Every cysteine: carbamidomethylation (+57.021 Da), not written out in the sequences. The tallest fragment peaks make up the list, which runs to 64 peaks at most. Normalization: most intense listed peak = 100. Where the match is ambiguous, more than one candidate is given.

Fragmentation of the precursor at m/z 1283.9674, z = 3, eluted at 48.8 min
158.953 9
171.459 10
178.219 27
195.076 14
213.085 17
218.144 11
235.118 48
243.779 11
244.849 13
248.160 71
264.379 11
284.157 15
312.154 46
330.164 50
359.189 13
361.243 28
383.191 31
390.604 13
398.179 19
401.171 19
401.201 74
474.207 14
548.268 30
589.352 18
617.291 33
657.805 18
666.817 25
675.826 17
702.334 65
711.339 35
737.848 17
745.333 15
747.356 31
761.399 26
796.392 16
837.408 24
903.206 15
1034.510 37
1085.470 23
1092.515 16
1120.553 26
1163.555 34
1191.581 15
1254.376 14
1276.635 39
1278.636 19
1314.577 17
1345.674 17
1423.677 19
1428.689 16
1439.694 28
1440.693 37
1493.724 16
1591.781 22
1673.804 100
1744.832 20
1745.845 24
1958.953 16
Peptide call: [+42.0106]-TSVAFSLKEDETAAVSTIAAAAPHYLESWGDVEITK 0.35
Measured neutral mass: 3848.880 Da
Assignments: 1673.804: y14, 401.201: b4, 248.160: y2, 702.334: b13-H2O++, 330.164: b3, 235.118: internal PH, 312.154: b3-H2O, 1276.635: y11, 1440.693: y12 isotope, 1034.510: y9, 711.339: b13++, 1163.555: y10, 617.291: b6-H2O, 383.191: b4-H2O, 548.268: b5, 1439.694: y12, 361.243: y3, 761.399: y7, 1120.553: b10, 666.817: b12-H2O++, 837.408: y14++, 1745.845: y15 isotope, 1591.781: b15, 1744.832: y15, 1278.636: b25-H2O++, 398.179: internal PHY, 589.352: y5, 737.848: b14-H2O++, 675.826: b12++, 213.085: b2-H2O, 796.392: b15++, 359.189: internal AVST

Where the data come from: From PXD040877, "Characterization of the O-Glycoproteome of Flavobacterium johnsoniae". The sample comes from Flavobacterium johnsoniae UW101. Conditions of this sample: strain: UW101; material: soluble fraction; extract: SDS-PAGE gel bands, trypsin digest. Cleaved with trypsin. MS used: Orbitrap Fusion Lumos.